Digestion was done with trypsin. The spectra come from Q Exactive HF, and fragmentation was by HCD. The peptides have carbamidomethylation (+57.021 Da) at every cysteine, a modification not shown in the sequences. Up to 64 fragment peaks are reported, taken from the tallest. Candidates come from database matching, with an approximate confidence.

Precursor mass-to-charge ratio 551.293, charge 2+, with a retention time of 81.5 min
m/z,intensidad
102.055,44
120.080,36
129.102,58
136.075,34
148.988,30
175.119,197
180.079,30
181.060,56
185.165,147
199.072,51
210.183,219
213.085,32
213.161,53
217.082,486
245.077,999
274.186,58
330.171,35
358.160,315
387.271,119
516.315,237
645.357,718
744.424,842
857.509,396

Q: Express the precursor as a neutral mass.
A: 1100.571 Da, calculated as (m/z − 1.00728) × 2.

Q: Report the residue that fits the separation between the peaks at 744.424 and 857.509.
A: Here the gap is 113.085, a match for leucine or isoleucine (L/I) with its residue mass of 113.084.

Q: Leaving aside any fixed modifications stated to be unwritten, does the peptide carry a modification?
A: The answer is no.

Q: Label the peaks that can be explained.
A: 102.06 (imm E); 175.12 (y1); 185.17 (internal-IV-CO); 213.16 (internal-IV); 217.08 (a2); 245.08 (b2); 274.19 (y2); 358.16 (b3); 387.27 (y3); 516.32 (y4); 645.36 (y5); 744.42 (y6); 857.51 (y7)

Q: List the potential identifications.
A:
- DEIVEELVR (very strong, 99%)

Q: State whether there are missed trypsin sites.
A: None were missed.